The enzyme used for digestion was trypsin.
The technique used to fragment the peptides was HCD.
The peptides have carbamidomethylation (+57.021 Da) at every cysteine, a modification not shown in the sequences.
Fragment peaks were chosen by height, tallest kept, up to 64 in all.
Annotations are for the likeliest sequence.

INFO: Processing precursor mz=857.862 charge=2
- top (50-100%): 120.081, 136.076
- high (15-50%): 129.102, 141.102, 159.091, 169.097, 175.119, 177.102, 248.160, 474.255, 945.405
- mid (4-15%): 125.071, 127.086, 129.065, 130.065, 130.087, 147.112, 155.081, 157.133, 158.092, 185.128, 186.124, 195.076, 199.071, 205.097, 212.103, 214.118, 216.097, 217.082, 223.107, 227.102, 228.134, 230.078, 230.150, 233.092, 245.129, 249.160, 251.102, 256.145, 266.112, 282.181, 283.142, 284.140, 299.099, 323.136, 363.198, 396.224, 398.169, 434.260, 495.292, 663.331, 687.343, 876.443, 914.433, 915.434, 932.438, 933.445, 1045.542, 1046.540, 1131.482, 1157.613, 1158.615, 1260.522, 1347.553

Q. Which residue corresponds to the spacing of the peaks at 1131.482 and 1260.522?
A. The step is 129.040; glutamate (E) has residue mass 129.043 and matches it.

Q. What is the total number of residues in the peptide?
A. 14 residues long.

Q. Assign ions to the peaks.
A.
m/z 120.08: imm. F
m/z 136.08: imm. Y
m/z 177.10: a(2)
m/z 159.09: imm. W
m/z 175.12: y(1)
m/z 945.41: y(8)
m/z 1131.48: y(9)
m/z 205.10: b(2)
m/z 233.09: internal YS-H2O
m/z 251.10: internal YS
m/z 1347.55: y(11)
m/z 363.20: y(3)
m/z 1260.52: y(10)
m/z 217.08: internal SE
m/z 398.17: internal FYS
m/z 199.07: internal SE-H2O
m/z 223.11: internal YS-CO
m/z 158.09: y(1)-NH3

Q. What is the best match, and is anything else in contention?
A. GFYSEWSSCTFSTR
Assignment confidence: confident

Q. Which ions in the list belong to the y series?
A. y1, y3, y8, y9, y10 and y11.

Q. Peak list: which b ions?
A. b2.

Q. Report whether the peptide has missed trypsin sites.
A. None.

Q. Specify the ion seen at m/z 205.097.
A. Identity of m/z 205.097: b(2) - the first 2 residues (GF), charge 1+.